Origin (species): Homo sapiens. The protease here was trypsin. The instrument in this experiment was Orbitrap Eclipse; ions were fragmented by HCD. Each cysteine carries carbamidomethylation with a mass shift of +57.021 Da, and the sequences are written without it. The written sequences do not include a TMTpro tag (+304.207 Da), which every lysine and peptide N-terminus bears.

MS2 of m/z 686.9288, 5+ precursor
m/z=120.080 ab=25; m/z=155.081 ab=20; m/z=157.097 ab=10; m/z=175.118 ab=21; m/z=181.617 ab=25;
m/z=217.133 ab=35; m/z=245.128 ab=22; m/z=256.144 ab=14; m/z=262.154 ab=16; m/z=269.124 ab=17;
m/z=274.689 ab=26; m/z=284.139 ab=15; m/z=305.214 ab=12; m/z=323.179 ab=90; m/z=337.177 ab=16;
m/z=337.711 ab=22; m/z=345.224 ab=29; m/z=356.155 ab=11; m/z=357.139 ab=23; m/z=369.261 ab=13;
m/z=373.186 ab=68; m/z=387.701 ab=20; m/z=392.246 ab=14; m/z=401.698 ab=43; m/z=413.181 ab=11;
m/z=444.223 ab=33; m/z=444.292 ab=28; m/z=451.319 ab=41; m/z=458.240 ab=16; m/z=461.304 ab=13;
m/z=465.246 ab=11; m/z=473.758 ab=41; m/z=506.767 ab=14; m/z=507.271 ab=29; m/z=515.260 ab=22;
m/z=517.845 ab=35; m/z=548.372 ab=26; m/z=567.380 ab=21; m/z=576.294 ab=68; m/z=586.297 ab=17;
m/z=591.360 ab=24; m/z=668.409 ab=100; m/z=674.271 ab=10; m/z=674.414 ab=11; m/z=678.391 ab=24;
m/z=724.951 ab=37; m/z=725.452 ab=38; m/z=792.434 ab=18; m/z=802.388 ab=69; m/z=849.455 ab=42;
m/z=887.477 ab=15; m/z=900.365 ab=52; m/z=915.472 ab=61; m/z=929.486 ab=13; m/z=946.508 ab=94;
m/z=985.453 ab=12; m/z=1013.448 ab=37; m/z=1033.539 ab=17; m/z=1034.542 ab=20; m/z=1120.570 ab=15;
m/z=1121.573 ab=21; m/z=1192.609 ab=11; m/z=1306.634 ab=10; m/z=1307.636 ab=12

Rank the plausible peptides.
1. SDS[Phospho]PEIPFQAAAGPSDGLDASSPGNSFVGLR: 0.99

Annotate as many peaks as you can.
120.080 = immonium F, 155.081 = int(GP), 157.097 = int(VG), 175.118 = y1, 217.133 = int(PF-28), 245.128 = int(PF), 269.124 = int(PGN), 305.214 = whole tag, 345.224 = y3, 356.155 = int(SPGN), 357.139 = int(GPSD), 373.186 = int(PFQ), 392.246 = b1, 444.223 = int(PFQA), 444.292 = y4, 465.246 = y9-17(2+), 473.758 = y9(2+), 507.271 = b2, 515.260 = int(PFQAA), 576.294 = b3-98, 586.297 = int(PFQAAA), 591.360 = y5, 674.271 = b3, 678.391 = y6, 792.434 = y7, 802.388 = b5-98, 849.455 = y8, 900.365 = b5, 915.472 = b6-98, 929.486 = y9-17, 946.508 = y9, 985.453 = a6, 1013.448 = b6, 1033.539 = y10, 1034.542 = y10 13C, 1120.570 = y11, 1306.634 = y13, 1307.636 = y13 13C

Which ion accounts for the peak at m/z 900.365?
Peak m/z 900.365 -> b5: the first 5 residues (SDSPE), charge 1+.

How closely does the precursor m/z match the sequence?
The theoretical value, m/z 686.9283, yields a relative error of +0.7 ppm.

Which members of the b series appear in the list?
b1, b2, b3, b5 and b6.